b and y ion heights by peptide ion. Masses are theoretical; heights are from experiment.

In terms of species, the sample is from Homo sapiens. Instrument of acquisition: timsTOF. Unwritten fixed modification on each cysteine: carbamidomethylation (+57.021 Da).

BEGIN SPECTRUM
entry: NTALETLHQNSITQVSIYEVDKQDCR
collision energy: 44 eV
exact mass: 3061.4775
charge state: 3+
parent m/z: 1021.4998
[287.135 17][b3] [353.669 81][y5^2+] [578.235 26][y4] [661.839 67][b12^2+]
[706.827 52][y11^2+] [821.357 100][y6] [825.926 50][b15^2+] [880.452 28][b8]
[920.425 26][y7] [927.457 42][y15^2+] [1007.516 50][b18^2+] [1027.994 71][y17^2+]
[1049.468 42][y8] [1160.553 48][y19^2+] [1217.095 23][y20^2+] [1364.675 46][b24^2+]
END SPECTRUM

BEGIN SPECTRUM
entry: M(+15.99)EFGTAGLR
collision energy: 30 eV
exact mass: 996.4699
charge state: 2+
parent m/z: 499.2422
[277.085 75][b2] [345.224 55][y3] [416.262 90][y4] [424.154 100][b3]
[517.309 54][y5] [574.331 97][y6] [721.399 62][y7] [850.442 43][y8]
END SPECTRUM

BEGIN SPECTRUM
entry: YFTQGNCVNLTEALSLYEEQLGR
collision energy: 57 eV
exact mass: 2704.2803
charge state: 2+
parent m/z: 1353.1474
[311.139 100][b2] [345.224 59][y3] [473.283 30][y4] [602.326 77][y5]
[711.310 44][b6] [731.368 90][y6] [894.432 33][y7] [970.409 69][b8]
[1007.516 17][y8] [1094.548 95][y9] [1207.632 38][y10] [1278.669 35][y11]
END SPECTRUM

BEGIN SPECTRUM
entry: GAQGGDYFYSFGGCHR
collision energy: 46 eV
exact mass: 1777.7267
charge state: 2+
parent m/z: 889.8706
[314.146 44][b4] [486.194 8][b6] [529.230 67][y4] [586.251 57][y5]
[733.320 40][y6] [796.326 79][b8] [820.352 64][y7] [983.415 79][y8]
[1130.484 100][y9] [1522.617 38][y13]
END SPECTRUM

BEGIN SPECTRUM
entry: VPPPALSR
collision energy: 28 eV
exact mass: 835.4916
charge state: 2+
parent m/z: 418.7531
[375.235 20][y3] [446.272 22][y4] [543.325 68][y5] [575.355 24][b6]
[640.378 100][y6] [737.430 20][y7]
END SPECTRUM